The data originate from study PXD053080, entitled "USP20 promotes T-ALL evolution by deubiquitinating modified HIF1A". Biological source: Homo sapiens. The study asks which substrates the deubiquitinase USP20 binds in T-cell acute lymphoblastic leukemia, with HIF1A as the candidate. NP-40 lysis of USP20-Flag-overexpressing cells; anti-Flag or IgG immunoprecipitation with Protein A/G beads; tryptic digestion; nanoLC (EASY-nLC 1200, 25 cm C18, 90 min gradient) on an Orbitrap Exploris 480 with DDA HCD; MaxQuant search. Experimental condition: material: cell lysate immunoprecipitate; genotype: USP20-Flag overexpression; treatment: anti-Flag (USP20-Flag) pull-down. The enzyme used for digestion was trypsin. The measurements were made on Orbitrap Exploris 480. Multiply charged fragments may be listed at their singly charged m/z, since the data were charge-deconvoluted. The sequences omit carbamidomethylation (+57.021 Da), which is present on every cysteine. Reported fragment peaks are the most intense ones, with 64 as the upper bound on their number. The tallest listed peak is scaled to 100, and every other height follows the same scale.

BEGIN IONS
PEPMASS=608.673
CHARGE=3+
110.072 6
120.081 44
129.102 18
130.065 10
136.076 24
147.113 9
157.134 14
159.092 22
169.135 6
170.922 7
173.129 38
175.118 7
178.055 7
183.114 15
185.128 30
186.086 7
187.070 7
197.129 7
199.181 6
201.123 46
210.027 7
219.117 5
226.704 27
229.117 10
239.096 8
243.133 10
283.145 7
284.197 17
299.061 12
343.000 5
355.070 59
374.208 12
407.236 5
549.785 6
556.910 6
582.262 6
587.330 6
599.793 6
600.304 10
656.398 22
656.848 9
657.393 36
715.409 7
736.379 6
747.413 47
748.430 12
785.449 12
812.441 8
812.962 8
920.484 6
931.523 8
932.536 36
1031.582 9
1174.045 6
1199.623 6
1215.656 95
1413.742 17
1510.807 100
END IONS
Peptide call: TVLPTITCGHTIEILR, 85%
Molecular formula: C80H138N22O24S
Monoisotopic mass: 1822.9975 Da
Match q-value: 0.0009
Protein's organism: Homo sapiens
Specificity: one end was not made by the enzyme
Explained peaks:
y1 +R: 175.118
y9^2: 549.785
y10 +T: 1199.623
y10^2: 600.304
y11^2 +I: 656.848
y12 +T: 1413.742
y13 +P: 1510.807
y14^2 +L: 812.441
b2 +TV: 201.123
b2-18: 183.114
a2: 173.129
immonium H: 110.072